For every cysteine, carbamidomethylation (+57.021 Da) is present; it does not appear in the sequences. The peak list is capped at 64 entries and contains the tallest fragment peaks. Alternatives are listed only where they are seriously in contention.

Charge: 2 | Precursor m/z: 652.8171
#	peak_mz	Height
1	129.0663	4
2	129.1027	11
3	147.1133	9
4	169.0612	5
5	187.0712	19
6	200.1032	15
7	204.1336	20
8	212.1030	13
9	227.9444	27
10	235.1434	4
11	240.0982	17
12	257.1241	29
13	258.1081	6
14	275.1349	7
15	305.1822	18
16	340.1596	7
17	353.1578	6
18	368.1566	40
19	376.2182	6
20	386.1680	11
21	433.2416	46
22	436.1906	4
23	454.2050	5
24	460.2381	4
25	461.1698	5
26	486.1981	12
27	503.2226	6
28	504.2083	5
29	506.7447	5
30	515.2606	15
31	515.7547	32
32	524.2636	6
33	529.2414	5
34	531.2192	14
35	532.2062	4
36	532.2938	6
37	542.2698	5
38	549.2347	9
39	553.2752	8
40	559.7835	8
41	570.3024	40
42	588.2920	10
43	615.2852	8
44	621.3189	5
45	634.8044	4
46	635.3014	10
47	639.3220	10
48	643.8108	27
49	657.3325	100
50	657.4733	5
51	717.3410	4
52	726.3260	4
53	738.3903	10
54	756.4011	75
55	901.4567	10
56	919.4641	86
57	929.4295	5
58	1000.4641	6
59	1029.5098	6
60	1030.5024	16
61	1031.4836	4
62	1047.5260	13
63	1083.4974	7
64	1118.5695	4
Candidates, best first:
  EGAQYVSHGATGK, probability 0.99
Theoretical neutral mass: 1303.6157 Da | Precursor mass error: +3.0 ppm | Matched intensity: 83%
Annotated peaks: 657.3325: y7, 919.4641: y9, 756.4011: y8, 433.2416: y5, 570.3024: y6, 368.1566: b4-H2O, 515.7547: y10-NH3++, 257.1241: internal-GAQ, 643.8108: parent-H2O++, 204.1336: y2, 187.0712: b2, 305.1822: y3, 240.0982: b3-H2O, 1030.5024: y10-NH3, 515.2606: y10-H2O++, 200.1032: internal-AQ, 531.2192: b5-H2O, 1047.5260: y10, 386.1680: b4, 129.1027: y1-H2O, 639.3220: y7-H2O, 901.4567: y9-H2O, 588.2920: y12++, 738.3903: y8-H2O, 147.1133: y1, 549.2347: b5, 559.7835: y11++, 553.2752: y6-NH3, 1083.4974: b11-H2O, 353.1578: internal-SHGA, 258.1081: b3, 376.2182: y4, 1029.5098: y10-H2O, 1000.4641: b10, 524.2636: y10++, 929.4295: b9, 169.0612: b2-H2O, 129.0663: internal-GA, 1118.5695: y11, 460.2381: y9++, 532.2062: b5-NH3

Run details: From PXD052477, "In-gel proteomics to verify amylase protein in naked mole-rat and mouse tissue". The study's record names Mus musculus and Heterocephalus glaber. Conditions of this sample: extract: in-gel tryptic digest. Enzyme: trypsin. MS2 spectra: HCD, acquired on Orbitrap Exploris 480.